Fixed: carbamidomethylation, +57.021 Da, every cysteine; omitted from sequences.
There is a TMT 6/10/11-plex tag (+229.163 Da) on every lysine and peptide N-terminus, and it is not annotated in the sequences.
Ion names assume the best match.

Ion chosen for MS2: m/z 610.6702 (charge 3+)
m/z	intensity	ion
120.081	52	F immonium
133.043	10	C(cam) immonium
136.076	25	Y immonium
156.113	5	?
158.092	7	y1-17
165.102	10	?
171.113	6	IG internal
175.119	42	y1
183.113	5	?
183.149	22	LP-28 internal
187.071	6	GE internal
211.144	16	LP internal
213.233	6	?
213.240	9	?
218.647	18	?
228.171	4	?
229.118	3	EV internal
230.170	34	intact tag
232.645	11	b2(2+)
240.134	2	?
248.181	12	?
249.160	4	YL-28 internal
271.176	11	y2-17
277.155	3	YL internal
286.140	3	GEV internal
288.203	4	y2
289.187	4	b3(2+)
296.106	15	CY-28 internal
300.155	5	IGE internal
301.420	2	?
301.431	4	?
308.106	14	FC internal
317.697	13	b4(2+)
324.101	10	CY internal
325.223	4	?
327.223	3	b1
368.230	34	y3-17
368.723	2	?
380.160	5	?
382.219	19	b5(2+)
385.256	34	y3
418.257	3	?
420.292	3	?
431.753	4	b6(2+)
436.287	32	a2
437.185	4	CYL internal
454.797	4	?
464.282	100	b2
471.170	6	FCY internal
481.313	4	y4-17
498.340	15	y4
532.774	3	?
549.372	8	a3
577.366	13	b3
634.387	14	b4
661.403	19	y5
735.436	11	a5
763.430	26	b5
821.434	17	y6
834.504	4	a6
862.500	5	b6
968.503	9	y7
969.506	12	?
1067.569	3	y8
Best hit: PHIGEVFCYLPLR, 99%
Theoretical neutral mass: 1828.9861 Da; Bonds covered: 12 of 12; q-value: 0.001; Organism: Mus musculus; Measured neutral mass: 1828.989 Da; Order not shown by the fragments: none

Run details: The sample comes from Mus musculus. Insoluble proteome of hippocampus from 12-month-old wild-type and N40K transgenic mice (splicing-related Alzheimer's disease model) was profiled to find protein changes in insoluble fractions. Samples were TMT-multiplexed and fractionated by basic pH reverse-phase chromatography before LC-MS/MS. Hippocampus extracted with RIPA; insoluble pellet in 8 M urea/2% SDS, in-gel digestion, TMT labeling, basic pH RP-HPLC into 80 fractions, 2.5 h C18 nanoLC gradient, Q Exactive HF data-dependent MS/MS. Sample details: run type: fraction series; material: hippocampus; time: 12 months of age; extract: RIPA-insoluble fraction (8 M urea, 2% SDS); tmt mix: wild type and N40K transgenic; fraction: 32. enzyme=trypsin. MS instrument: Q Exactive HF | fragmentation: HCD.